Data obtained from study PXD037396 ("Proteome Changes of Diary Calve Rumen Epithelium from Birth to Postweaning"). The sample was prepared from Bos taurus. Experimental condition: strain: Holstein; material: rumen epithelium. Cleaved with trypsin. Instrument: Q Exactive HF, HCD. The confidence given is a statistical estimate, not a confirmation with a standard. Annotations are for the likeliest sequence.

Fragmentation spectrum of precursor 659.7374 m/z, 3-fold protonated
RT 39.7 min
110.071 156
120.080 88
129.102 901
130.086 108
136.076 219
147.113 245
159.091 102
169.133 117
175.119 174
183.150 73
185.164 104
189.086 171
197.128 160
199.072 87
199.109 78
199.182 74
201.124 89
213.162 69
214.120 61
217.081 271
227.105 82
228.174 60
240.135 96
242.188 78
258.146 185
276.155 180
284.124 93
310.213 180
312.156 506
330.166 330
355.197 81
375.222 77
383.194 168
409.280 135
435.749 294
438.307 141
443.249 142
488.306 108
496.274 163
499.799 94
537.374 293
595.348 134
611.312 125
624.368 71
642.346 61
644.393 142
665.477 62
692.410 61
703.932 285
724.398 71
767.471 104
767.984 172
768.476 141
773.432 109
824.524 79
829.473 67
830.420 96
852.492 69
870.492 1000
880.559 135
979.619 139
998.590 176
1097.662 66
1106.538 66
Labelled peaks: {"y8": 870.492, "y1-H2O": 129.102, "b3-H2O": 312.156, "b3": 330.166, "y8²⁺": 435.749, "internal PVLVK": 537.374, "y13²⁺": 703.932, "b2": 217.081, "y1": 147.113, "y2-H2O": 258.146, "y2": 276.155, "internal PVL": 310.213, "y9": 998.590, "y14²⁺": 767.984, "a2": 189.086, "internal PEGV": 383.194, "internal PEGVL": 496.274, "internal PV": 197.128, "b4": 443.249, "y6": 644.393, "internal IKPV": 438.307, "b9": 979.619, "internal PVLV": 409.280, "b8": 880.559, "internal PEGVLV": 595.348, "internal PV-CO": 169.133, "y7": 773.432, "y1-NH3": 130.086, "y4": 488.306, "b7": 767.471, "internal VL-CO": 185.164, "y9²⁺": 499.799, "internal PEG": 284.124, "b2-H2O": 199.072, "internal KPE": 355.197, "y15²⁺": 824.524, "internal IK": 242.188, "y3": 375.222, "y8-H2O": 852.492, "internal VL": 213.162, "y10": 1097.662}
Potential peptides:
1. DTLIKPVLVKPEGVLVEK | very high
Modifications: none | Monoisotopic mass: 1976.1922 Da | Mass error: -0.9 ppm | Share of listed intensity explained: 79% | Bond coverage: 14 of 17 | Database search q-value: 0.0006 | Protein: Alpha-2-macroglobulin like 1 (A2ML1, F1MB32) | Peptide ends: one end was not made by the enzyme | Residues whose order the peaks leave open: D1-T2, P6-V7, G13-V14